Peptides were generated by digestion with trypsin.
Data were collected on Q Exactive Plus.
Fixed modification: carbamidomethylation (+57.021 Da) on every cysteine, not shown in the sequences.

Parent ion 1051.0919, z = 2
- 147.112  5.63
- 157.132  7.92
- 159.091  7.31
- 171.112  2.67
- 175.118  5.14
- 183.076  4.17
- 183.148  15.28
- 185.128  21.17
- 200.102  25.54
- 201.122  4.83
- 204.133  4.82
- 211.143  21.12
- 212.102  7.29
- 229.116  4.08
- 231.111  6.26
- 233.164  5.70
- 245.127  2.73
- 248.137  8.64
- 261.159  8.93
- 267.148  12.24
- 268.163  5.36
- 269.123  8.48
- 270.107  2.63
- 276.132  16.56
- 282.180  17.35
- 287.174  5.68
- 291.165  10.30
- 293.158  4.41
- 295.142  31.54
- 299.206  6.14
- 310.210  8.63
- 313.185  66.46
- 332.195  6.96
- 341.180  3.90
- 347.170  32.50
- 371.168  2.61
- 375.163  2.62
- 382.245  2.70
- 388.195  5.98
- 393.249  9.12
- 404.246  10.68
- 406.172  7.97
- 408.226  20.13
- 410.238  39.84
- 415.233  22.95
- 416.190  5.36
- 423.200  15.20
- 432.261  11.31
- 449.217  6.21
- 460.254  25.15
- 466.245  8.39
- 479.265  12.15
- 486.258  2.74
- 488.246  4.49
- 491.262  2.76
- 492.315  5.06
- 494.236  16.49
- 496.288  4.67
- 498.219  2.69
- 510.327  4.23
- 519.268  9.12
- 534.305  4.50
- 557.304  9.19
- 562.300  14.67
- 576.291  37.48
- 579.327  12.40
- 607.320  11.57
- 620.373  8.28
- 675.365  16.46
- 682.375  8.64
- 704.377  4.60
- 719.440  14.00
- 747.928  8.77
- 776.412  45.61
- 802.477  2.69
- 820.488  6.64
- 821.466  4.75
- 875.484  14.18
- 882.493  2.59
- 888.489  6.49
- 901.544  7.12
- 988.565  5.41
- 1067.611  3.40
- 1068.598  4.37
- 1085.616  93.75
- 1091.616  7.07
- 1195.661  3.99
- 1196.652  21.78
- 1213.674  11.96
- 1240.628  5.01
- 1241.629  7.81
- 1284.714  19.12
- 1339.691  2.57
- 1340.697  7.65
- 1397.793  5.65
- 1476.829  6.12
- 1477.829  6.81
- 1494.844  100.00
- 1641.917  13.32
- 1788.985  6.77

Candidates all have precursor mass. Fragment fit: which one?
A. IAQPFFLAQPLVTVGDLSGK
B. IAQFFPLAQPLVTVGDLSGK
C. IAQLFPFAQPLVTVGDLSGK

Candidate B, IAQFFPLAQPLVTVGDLSGK. Matching the b and y ions to the spectrum gives 21 for A, 24 for B and 17 for C.

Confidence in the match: 0.99
Interpreted peaks: y1 at 147.112, y2 at 204.133, y3 at 291.165, y4 at 404.246, y6 at 576.291, y7 at 675.365, y8 at 776.412, y9 at 875.484, y10 at 988.565, y11 at 1085.616, y12 at 1213.674, y13 at 1284.714, y14 at 1397.793, y15 at 1494.844, y15(2+) at 747.928, y16 at 1641.917, y16(2+) at 821.466, y17 at 1788.985, b2 at 185.128, b3 at 313.185, b4 at 460.254, b5 at 607.320, b6 at 704.377, b8 at 888.489, y11-H2O at 1067.611, y11-NH3 at 1068.598, y11-H2O(2+) at 534.305, y12-H2O at 1195.661, y12-NH3 at 1196.652, y15-H2O at 1476.829, y15-NH3 at 1477.829, a2 at 157.132, a4 at 432.261, a5 at 579.327, internal PL-CO at 183.148, internal AQ at 200.102, internal VT at 201.122, internal PL at 211.143, internal DL at 229.116, internal FP at 245.127, internal QF-CO at 248.137, internal FF-CO at 267.148, internal QF at 276.132, internal PLA at 282.180, internal FF at 295.142, internal PLV at 310.210, internal AQF at 347.170, internal PLAQ at 410.238, internal QFF at 423.200, internal AQFF at 494.236, internal PLVTV at 510.327, internal PLAQPL at 620.373